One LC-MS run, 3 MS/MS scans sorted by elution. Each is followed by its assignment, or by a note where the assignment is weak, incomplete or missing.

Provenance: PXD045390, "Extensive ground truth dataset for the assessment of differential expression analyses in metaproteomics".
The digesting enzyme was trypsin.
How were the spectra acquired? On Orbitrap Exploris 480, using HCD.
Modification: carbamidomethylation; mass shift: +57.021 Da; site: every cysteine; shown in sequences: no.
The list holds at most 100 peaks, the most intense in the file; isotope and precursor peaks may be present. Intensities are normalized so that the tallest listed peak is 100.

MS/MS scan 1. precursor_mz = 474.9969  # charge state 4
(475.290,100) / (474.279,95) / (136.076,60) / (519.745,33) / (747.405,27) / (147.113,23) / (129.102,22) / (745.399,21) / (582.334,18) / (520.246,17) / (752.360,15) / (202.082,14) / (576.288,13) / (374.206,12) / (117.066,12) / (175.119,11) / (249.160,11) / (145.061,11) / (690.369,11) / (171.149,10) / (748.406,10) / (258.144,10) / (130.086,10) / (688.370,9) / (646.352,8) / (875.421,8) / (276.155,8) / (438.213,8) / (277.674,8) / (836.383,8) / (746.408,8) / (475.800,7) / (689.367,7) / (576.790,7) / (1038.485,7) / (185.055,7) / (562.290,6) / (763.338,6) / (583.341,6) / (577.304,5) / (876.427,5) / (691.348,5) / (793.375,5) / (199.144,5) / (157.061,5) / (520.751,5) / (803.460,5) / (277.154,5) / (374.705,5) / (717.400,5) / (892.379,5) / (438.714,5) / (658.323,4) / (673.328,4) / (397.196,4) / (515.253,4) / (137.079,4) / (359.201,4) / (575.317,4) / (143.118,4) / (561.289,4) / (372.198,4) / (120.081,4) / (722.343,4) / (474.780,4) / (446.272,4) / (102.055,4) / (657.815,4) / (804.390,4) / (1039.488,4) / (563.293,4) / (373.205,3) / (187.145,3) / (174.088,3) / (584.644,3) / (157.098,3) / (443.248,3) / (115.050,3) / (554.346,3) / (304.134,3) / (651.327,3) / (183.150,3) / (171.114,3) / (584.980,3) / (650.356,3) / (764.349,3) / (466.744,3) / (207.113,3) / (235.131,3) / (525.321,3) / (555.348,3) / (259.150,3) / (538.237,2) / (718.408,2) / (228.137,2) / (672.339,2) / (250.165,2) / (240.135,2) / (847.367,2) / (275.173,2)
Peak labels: nothing assigned
Best hit: unknown
Several fragments fit a peptide of similar m/z: GSARPLYIYADRQEEK, 4+, precursor 474.75. Ions: 145.061 = b2+; 147.113 = y1+; 276.155 = y2+; 372.198 = b4+; 582.334 = b6+; 745.399 = b7+; 804.390 = y6+; 875.421 = y7+; 1038.485 = y8+

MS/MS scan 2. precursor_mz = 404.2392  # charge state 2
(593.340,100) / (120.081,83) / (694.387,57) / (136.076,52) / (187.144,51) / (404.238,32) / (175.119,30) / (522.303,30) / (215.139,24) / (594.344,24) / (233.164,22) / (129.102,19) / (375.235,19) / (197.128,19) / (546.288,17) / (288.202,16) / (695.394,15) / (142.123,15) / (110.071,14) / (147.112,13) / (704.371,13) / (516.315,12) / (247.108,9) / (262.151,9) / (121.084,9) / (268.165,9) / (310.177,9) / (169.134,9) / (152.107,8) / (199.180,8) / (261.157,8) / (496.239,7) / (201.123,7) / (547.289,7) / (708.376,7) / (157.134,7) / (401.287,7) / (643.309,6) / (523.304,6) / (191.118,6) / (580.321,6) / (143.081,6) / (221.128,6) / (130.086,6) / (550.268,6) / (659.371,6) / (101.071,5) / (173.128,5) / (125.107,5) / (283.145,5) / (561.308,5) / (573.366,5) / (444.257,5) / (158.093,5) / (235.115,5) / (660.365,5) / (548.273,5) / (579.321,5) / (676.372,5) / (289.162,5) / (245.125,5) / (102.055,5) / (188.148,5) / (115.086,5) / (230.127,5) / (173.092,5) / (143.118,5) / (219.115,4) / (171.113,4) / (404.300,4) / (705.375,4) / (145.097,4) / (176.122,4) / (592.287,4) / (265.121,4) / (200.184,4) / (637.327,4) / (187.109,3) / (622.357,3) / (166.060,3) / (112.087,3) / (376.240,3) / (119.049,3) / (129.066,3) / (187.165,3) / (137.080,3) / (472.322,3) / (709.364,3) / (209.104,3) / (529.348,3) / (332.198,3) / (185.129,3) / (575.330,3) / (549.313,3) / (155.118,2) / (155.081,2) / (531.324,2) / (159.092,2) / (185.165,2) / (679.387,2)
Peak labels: 175.119 = y1+ +R; 262.151 = y2+ +S; 375.235 = y3+ +L; 522.303 = y4+ +F; 593.340 = y5+ +A; 694.387 = y6+ +T; 215.139 = b2+ +LT; 158.093 = y1-NH3+; 245.125 = y2-NH3+; 575.330 = y5-H2O+; 676.372 = y6-H2O+; 197.128 = b2-H2O+; 268.165 = b3-H2O+; 187.144 = a2+; 404.238 = precursor++; 145.097 = internal TA-CO; 155.081 = internal TA-H2O; 173.092 = internal TA; 173.128 = internal LS-CO; 191.118 = internal AF-CO; 201.123 = internal LS; 219.115 = internal AF; 233.164 = internal FL-CO; 261.157 = internal FL; 332.198 = internal AFL; 112.087 = imm(R-NH3); 120.081 = imm(F); 121.084 = imm(F) M+1; 176.122 = y1+ M+1; 188.148 = a2+ M+1; 376.240 = y3+ M+1; 523.304 = y4+ M+1; 594.344 = y5+ M+1; 695.394 = y6+ M+1
Best hit: LTAFLSR 0.95
Modifications: none
Matched intensity: 58%

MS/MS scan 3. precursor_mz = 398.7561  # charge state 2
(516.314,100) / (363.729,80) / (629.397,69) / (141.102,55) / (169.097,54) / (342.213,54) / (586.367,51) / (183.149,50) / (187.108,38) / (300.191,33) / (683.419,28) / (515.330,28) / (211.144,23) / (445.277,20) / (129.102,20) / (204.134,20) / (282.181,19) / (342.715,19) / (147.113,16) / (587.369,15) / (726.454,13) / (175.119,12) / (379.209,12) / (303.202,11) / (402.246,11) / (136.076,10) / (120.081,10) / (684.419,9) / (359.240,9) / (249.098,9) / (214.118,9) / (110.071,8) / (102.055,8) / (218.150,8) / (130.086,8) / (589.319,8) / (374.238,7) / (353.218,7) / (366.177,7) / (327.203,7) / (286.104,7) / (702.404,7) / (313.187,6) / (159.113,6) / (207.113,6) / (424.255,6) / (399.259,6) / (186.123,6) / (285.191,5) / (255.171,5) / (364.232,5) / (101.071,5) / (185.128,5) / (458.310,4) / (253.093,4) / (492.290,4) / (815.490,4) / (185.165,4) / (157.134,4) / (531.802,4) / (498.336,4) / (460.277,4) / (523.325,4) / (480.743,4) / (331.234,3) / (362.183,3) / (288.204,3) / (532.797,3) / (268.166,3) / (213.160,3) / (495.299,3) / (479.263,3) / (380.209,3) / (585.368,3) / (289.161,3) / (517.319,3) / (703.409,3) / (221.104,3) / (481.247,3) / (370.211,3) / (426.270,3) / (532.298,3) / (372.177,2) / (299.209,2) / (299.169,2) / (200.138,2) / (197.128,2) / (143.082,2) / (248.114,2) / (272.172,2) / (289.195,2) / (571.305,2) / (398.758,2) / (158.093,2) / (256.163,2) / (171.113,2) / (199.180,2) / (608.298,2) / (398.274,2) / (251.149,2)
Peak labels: 175.119 = y1+ +R; 289.161 = y2+ +N; 402.246 = y3+ +L; 515.330 = y4+ +L; 586.367 = y5+ +A; 683.419 = y6+ +P; 342.213 = y6++; 211.144 = b2+ +LP; 282.181 = b3+ +A; 158.093 = y1-NH3+; 183.149 = a2+; 398.758 = precursor++; 342.715 = y6++ M+1; 587.369 = y5+ M+1; 684.419 = y6+ M+1
Best hit: LPALLNR 0.90
Modifications: none
Matched intensity: 27%